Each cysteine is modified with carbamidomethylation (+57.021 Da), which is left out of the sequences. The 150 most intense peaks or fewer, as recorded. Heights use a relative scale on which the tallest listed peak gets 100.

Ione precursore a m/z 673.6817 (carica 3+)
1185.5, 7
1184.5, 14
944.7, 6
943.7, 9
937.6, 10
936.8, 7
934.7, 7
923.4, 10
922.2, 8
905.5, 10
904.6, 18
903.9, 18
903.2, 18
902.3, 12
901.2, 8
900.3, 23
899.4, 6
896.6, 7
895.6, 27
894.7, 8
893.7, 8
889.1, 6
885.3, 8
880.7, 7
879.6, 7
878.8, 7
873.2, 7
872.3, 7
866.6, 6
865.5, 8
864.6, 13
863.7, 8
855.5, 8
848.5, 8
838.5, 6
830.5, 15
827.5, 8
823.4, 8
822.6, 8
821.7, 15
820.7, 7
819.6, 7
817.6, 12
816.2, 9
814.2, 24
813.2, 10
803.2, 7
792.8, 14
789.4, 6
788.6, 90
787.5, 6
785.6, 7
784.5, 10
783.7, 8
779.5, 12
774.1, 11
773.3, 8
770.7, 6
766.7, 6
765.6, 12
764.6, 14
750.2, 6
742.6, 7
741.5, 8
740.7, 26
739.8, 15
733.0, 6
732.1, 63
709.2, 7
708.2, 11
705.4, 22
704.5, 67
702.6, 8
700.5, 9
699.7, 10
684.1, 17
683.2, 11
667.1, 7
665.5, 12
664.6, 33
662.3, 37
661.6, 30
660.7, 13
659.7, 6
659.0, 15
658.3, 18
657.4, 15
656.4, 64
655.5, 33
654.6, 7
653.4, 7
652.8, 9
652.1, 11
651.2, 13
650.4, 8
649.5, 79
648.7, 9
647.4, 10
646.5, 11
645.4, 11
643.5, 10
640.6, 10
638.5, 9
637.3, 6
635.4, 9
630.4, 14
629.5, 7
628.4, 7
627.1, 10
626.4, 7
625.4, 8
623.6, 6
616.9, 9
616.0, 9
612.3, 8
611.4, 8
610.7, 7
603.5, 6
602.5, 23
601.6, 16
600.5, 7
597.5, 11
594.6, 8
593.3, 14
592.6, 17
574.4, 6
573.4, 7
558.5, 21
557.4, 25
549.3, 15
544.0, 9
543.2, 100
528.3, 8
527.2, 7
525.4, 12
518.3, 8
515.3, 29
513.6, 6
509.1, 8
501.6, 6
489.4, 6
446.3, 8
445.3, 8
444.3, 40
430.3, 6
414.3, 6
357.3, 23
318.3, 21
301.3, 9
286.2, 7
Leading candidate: TPQENDTDTLSLFLPISK
Est. probability: 90%
Next best: nothing close
Modified residues: none | Formula: C89H143N21O32 | Cleavages seen: 6 of 17 | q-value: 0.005 | Residues whose order the peaks leave open: T1-L10, P15-I16, S17-K18
Annotation: y4 444.3; y4 isotope 445.3; y5 557.4; b12-H2O++ 649.5; b12++ 658.3; y6 704.5; y6 isotope 705.4; b13++ 732.1; b14++ 788.6; y7 817.6; b16++ 893.7; y8 904.6; y8 isotope 905.5

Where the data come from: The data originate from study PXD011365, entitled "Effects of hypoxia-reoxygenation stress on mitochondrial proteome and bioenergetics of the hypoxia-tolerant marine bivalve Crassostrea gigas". Sample from Magallana gigas. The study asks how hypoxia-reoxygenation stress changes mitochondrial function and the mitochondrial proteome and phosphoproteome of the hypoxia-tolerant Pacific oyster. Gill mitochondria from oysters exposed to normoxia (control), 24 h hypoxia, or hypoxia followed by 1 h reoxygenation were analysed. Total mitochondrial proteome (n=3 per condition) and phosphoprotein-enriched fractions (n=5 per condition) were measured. Sample conditions: material: gill mitochondria; extract: phosphoprotein-enriched mitochondrial proteins. Peptides were generated by digestion with trypsin. Fragment tolerance: 0.5 m/z.